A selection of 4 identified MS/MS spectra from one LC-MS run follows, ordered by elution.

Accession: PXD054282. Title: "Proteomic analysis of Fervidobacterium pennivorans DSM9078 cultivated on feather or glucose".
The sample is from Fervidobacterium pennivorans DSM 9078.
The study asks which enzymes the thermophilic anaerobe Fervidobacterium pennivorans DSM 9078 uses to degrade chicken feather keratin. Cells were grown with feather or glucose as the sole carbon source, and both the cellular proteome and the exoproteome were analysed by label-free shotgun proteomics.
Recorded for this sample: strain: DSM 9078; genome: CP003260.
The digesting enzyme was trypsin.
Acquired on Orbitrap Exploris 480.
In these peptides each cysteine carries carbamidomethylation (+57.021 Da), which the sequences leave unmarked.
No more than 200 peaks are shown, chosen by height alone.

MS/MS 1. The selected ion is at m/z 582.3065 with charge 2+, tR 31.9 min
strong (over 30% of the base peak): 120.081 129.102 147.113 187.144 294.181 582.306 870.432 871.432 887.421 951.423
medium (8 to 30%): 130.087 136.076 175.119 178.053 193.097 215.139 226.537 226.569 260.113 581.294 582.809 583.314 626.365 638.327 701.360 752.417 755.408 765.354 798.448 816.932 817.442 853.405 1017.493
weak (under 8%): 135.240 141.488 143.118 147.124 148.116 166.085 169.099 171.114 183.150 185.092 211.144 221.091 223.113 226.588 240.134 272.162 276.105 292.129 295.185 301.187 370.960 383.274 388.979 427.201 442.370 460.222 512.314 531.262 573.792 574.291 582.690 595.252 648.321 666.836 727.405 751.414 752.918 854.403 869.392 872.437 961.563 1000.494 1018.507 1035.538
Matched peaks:
147.113  y1
294.181  y2
383.274  b3
512.314  b4
626.365  b5
755.408  b6
870.432  b7
1017.493  b8
129.102  y1-H2O
130.087  y1-NH3
853.405  b7-NH3
427.201  b7-NH3^2
727.405  a6
573.792  parent-NH3^2
582.306  parent^2
120.081  Imm-F
148.116  y1 M+1
295.185  y2 M+1
574.291  parent-NH3^2 M+1
582.809  parent^2 M+1
583.314  parent^2 M+2
854.403  b7-NH3 M+1
871.432  b7 M+1
872.437  b7 M+2
Candidates, best first:
* RLLENEDFK - almost certain, 99%
Probable second peptide in the scan: TIGEGLSM[Oxidation]GER, charge 2, m/z 583.28; its peaks: y1 175.119, b2 215.139, b3 272.162, y5 595.252, y7 765.354, y9 951.423

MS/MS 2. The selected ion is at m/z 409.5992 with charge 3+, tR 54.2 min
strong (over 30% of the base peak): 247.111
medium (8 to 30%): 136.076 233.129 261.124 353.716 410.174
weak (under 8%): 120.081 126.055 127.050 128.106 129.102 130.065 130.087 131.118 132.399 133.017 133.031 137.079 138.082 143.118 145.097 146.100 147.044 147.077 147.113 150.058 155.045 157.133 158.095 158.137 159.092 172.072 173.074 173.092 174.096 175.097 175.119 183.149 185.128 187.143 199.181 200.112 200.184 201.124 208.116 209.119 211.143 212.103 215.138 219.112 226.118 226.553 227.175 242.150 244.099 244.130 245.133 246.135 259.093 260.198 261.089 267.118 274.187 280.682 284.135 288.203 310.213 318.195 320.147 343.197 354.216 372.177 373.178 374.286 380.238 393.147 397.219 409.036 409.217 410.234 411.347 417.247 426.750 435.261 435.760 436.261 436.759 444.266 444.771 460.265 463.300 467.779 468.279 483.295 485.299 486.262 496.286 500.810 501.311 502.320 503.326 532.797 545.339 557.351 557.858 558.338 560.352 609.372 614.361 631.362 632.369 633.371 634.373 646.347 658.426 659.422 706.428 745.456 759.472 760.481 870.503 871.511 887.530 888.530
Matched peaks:
175.119  y1
288.203  y2
417.247  y3
545.339  y4
658.426  y5
759.472  y6
380.238  y6^2
887.530  y7
444.266  y7^2
500.810  y8^2
557.351  y9^2
227.175  b2
158.095  y1-NH3
870.503  y7-NH3
435.261  y7-H2O^2
435.760  y7-NH3^2
199.181  a2
200.184  a2 M+1
436.261  y7-NH3^2 M+1
436.759  y7-NH3^2 M+2
444.771  y7^2 M+1
501.311  y8^2 M+1
557.858  y9^2 M+1
760.481  y6 M+1
871.511  y7-NH3 M+1
888.530  y7 M+1
Candidates, best first:
* ILIQTIKELR - highly likely, 90%

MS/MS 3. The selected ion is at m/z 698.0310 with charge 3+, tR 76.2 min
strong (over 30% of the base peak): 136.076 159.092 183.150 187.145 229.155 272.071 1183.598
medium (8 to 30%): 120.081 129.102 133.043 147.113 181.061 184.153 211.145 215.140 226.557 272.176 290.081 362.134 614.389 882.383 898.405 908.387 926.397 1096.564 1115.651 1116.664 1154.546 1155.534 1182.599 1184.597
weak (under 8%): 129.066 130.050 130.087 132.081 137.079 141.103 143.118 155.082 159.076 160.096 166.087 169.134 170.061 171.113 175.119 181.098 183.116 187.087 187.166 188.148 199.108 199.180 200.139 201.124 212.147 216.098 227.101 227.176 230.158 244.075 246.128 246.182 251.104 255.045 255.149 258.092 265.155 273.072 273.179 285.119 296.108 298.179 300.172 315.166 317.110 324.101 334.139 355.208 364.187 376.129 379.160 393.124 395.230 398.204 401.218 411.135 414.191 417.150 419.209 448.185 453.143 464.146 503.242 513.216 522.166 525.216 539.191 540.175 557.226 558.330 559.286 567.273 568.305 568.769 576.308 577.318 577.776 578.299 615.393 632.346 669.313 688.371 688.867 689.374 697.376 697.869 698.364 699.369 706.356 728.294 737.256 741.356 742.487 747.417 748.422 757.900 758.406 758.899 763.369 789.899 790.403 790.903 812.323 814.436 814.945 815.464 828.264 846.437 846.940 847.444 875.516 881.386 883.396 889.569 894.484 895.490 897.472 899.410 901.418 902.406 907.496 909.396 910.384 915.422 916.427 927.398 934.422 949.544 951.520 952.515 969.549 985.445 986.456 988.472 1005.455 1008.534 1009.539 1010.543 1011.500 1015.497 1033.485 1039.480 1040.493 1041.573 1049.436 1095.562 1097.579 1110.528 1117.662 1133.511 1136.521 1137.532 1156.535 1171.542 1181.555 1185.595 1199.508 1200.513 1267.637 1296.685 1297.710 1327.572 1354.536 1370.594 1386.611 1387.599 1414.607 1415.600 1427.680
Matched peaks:
147.113  y1
246.182  y2
614.389  y6
742.487  y7
1115.651  y10
558.330  y10^2
688.867  y12^2
789.899  y14^2
846.437  y15^2
215.140  b2
401.218  b3
129.102  y1-H2O
130.087  y1-NH3
229.155  y2-NH3
757.900  y14-CH4SO^2
814.436  y15-CH4SO^2
187.145  a2
317.110  internal-SDN
464.146  internal-SDNM[Oxidation]
120.081  Imm-F
159.092  Imm-W
160.096  Imm-W M+1
188.148  a2 M+1
230.158  y2-NH3 M+1
615.393  y6 M+1
689.374  y12^2 M+1
758.406  y14-CH4SO^2 M+1
790.403  y14^2 M+1
790.903  y14^2 M+2
814.945  y15-CH4SO^2 M+1
846.940  y15^2 M+1
847.444  y15^2 M+2
Candidates, best first:
* TLWISDNM[Oxidation]PEFKPSALVK - highly likely, 90%

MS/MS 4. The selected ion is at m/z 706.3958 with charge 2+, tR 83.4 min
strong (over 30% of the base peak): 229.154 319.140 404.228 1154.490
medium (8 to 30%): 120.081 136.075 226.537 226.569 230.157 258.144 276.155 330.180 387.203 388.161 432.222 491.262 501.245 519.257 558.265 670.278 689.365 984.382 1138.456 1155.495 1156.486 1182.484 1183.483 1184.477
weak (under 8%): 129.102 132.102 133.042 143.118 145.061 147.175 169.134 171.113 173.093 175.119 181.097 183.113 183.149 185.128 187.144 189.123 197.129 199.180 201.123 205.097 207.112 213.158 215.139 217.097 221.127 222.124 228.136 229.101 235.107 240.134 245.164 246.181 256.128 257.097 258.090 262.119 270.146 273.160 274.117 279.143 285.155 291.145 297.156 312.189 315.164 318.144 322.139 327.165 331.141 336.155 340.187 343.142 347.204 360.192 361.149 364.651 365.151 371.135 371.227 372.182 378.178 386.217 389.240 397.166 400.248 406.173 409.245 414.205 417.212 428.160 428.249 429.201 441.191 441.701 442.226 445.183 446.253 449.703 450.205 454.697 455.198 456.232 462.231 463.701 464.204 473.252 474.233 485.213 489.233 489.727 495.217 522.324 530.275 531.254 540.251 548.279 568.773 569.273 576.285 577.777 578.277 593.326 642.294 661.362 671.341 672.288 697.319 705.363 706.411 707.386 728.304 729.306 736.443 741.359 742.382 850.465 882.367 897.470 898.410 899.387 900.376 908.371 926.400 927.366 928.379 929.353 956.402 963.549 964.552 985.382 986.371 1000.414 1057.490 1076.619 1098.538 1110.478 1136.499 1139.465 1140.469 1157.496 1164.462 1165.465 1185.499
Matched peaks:
246.181  y2
409.245  y3
522.324  y4
850.465  y7
963.549  y8
235.107  b2
336.155  b3
129.102  y1-H2O
229.154  y2-NH3
217.097  b2-H2O
318.144  b3-H2O
207.112  a2
136.075  Imm-Y
230.157  y2-NH3 M+1
964.552  y8 M+1
Candidates, best first:
* AYTIINDVLYVK - highly likely, 90%